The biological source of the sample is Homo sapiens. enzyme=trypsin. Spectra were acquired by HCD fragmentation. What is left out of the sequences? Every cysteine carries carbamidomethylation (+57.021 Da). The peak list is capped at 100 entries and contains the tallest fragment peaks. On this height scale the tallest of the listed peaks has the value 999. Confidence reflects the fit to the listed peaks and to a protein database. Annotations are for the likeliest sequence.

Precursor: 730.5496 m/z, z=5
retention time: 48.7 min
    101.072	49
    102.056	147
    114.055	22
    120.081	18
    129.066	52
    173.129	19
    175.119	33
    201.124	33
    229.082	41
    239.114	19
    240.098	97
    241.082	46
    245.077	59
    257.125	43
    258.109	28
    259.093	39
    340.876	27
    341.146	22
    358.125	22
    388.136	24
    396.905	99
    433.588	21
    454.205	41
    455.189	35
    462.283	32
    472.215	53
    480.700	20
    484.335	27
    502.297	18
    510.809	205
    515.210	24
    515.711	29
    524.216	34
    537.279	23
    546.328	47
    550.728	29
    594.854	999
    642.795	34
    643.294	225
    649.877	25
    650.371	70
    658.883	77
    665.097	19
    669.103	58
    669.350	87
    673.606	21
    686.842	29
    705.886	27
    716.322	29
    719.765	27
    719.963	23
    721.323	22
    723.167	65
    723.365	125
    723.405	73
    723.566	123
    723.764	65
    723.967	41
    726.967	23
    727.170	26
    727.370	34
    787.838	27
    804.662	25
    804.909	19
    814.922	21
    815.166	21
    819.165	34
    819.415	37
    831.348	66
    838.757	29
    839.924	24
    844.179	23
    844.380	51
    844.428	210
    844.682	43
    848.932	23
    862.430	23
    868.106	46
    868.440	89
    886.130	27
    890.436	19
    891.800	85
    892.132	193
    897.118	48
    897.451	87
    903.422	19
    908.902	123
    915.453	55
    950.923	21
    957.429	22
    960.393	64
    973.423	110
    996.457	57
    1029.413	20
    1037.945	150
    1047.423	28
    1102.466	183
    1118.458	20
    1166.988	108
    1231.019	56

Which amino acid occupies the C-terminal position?
The residue is arginine (R).

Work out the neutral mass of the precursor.
Result 3647.712 Da; calc: (m/z − 1.00728) × 5.

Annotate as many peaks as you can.
y1 +R at 175.119; y7 2+ at 462.283; y8 2+ +P at 510.809; y8 3+ at 340.876; y9 2+ +A at 546.328; y10 2+ +P at 594.854; y10 3+ at 396.905; y11 2+ +Q at 658.883; y12 2+ +E at 723.405; y21 3+ at 844.428; y22 3+ +A at 868.106; y23 3+ +S at 897.118; b2 +SL at 201.124; b6 at 716.322; b7 +D at 831.348; b8 +E at 960.393; b8 2+ at 480.700; b9 +S at 1047.423; b9 2+ at 524.216; b10 +A at 1118.458; b14 2+ at 787.838; b15 2+ +L at 844.380; b16 2+ +E at 908.902; b17 2+ +E at 973.423; b18 2+ +E at 1037.945; b19 2+ +E at 1102.466; b20 2+ +E at 1166.988; b21 2+ +Q at 1231.019; y8-NH3 2+ at 502.297; y11-NH3 2+ at 650.371; b9-H2O at 1029.413; b9-H2O 2+ at 515.210; b10-H2O 2+ at 550.728; a2 at 173.129; internal-AG at 129.066; internal-EQ-H2O at 240.098; internal-EE-H2O at 241.082; internal-ED at 245.077; internal-EQ at 258.109; internal-EE at 259.093; internal-EEE at 388.136; immonium Q at 101.072; immonium E at 102.056; b9-H2O 2+ isotope at 515.711; y22 3+ isotope at 868.440; y23 3+ isotope at 897.451

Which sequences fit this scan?
1. SLREDDDESAGENRLEEEEEQPAPPVLPWRR: very high, 99%

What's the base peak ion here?
The peak at m/z 594.854 is y10 2+: the last 10 residues (PAPPVLPWRR), charge 2+.

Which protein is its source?
Zinc finger protein 697 (ZNF697, Q5TEC3), residues 115 to 145.